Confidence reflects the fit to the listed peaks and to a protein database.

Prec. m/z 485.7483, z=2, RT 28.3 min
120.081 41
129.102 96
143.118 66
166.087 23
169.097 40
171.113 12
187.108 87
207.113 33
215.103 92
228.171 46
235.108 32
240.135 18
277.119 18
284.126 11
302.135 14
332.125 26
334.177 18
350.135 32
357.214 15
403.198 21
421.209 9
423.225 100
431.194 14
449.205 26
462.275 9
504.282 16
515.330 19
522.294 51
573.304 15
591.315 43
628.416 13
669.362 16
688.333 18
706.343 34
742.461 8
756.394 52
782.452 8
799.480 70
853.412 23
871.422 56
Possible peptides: {"VDSFVKEF": "very strong, 99%"}
Protein's organism: Methanococcus maripaludis
Precursor neutral mass: 969.482 Da
Explained peaks:
120.081 41 Imm-F
129.102 96 ?
143.118 66 ?
166.087 23 y1
169.097 40 ?
171.113 12 ?
187.108 87 a2
207.113 33 int SF-28
215.103 92 b2
228.171 46 int VK
235.108 32 int SF
240.135 18 ?
277.119 18 y2-18
284.126 11 b3-18
302.135 14 b3
332.125 26 int DSF-18
334.177 18 int SFV
350.135 32 int DSF
357.214 15 int VKE
403.198 21 ?
421.209 9 a4
423.225 100 y3
431.194 14 b4-18
449.205 26 b4
462.275 9 int SFVK
504.282 16 y4-18
515.330 19 ?
522.294 51 y4
573.304 15 ?
591.315 43 ?
628.416 13 ?
669.362 16 y5
688.333 18 ?
706.343 34 ?
742.461 8 ?
756.394 52 y6
782.452 8 ?
799.480 70 ?
853.412 23 y7-18
871.422 56 y7

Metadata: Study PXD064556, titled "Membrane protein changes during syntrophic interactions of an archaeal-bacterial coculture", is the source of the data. Species listed for the study: Nitratidesulfovibrio vulgaris str. Hildenborough and Methanococcus maripaludis S2. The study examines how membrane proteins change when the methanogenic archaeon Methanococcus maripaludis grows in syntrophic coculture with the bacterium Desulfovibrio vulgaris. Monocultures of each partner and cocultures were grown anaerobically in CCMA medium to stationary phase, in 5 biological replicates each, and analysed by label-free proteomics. Sample details: treatment: monoculture; material: whole cells; medium: CCMA medium, anaerobic, 37 °C; time: stationary phase. Digested with trypsin. The peptide ions were fragmented by HCD; the mass spectrometer was Orbitrap Exploris 480.